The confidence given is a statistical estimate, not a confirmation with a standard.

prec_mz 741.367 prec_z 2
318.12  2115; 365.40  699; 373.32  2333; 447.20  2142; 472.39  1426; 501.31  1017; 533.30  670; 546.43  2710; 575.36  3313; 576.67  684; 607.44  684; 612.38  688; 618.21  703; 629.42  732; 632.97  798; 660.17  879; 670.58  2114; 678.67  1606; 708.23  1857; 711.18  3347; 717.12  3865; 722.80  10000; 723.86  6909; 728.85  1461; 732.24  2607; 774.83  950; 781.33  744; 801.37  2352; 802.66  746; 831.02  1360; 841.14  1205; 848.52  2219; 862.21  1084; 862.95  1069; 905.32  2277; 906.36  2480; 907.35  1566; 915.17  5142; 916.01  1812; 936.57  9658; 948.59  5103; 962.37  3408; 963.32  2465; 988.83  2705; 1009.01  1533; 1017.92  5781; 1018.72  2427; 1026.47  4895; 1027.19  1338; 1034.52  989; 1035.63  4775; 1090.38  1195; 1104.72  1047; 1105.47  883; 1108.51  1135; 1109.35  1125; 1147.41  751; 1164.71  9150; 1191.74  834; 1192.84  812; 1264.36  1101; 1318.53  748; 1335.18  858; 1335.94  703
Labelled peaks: 365.40 y3 +FAK; 607.44 y5 +LE; 936.57 y8 +TNN; 1035.63 y9 +V; 1164.71 y10 +E; 318.12 b2 +(+26)-YQ; 447.20 b3 +E; 546.43 b4 +V; 629.42 b5-H2O; 1318.53 b11-NH3
Peptide candidates:
  (+26)-YQEVTNNLEFAK 80%
Observed mass: 1480.719 Da

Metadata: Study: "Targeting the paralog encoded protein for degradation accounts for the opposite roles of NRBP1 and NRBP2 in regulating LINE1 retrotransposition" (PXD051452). The sample was obtained from Homo sapiens. CHAPS lysis, anti-NRBP1/2 or IgG immunoprecipitation on Protein G Dynabeads, 4–12% Bis-Tris gel, in-gel trypsin digestion; nanoLC C18 on LTQ Orbitrap XL (TOP5) or Orbitrap Elite (TOP25), data-dependent acquisition. Conditions of this sample: strain: MCF-7; material: cells; extract: immunoprecipitate, in-gel trypsin digest. Proteins were proteolysed with trypsin. Fragments were measured at unit resolution, so match them within 0.5 m/z.